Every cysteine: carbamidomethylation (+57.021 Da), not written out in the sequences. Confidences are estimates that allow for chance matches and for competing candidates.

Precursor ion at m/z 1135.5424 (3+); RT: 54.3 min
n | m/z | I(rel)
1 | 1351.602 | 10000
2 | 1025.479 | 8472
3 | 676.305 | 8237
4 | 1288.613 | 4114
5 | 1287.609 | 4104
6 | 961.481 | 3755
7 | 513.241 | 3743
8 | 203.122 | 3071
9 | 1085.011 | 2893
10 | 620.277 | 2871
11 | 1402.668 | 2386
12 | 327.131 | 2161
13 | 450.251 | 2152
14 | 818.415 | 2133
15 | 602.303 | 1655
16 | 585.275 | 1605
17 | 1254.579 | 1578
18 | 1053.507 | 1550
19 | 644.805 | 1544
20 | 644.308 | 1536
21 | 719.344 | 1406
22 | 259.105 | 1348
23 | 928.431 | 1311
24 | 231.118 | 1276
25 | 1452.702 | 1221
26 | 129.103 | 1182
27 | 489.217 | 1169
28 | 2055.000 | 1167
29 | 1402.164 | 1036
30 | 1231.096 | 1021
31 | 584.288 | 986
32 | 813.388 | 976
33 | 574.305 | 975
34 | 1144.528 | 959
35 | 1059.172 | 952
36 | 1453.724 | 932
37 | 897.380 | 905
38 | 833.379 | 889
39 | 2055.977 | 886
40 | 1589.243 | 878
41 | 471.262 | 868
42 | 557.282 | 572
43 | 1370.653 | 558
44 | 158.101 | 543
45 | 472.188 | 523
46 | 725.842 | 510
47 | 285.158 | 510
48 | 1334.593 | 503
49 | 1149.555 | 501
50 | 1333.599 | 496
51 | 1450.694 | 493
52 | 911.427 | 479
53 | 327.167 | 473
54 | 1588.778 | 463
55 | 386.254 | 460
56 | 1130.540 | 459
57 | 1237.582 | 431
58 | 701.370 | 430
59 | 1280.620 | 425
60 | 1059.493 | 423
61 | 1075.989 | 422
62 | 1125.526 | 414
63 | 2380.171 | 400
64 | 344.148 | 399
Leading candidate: MVSNGIVEDYKPPFYDVVPNDPSFEDM[Oxidation]RK
Assignment confidence: 90%
Mods: oxidation on M27 | Chemical formula: C152H226N36O49S2 | Theoretical neutral mass: 3403.5741 Da | Error: +9.2 ppm | Share of listed intensity explained: 78% | Bond coverage: 10 of 28 | Protein: Activin receptor type-1 (ACVR1, Q04771) | Location: 418-446 | Species: Homo sapiens | Order taken from the database: M1-V2, S3-G5, E8-K11, P12-V17, P19-D21, S23-D26, M27-K29
Ions assigned:
m/z 450.251: y3
m/z 928.431: y7
m/z 1025.479: y8
m/z 513.241: y8^2
m/z 1351.602: y11
m/z 676.305: y11^2
m/z 1450.694: y12
m/z 725.842: y12^2
m/z 1085.011: y18^2
m/z 1402.164: y23^2
m/z 231.118: b2
m/z 489.217: b5
m/z 602.303: b6
m/z 701.370: b7
m/z 129.103: y1-H2O
m/z 386.254: y3-CH4SO
m/z 961.481: y8-CH4SO
m/z 1287.609: y11-CH4SO
m/z 1333.599: y11-H2O
m/z 1334.593: y11-NH3
m/z 644.308: y11-CH4SO^2
m/z 472.188: b5-NH3
m/z 584.288: b6-H2O
m/z 585.275: b6-NH3
m/z 813.388: b8-NH3
m/z 203.122: a2
m/z 574.305: a6
m/z 259.105: internal SNG
m/z 285.158: internal NGI
m/z 327.131: internal PND
m/z 344.148: internal VED
m/z 620.277: internal PPFYD
m/z 719.344: internal PPFYDV
m/z 644.805: y11-CH4SO^2 iso1
m/z 1288.613: y11-CH4SO iso1
m/z 1402.668: y23^2 iso1

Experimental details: Species sampled: Homo sapiens. Protease: trypsin. Note that fragmentation was by HCD.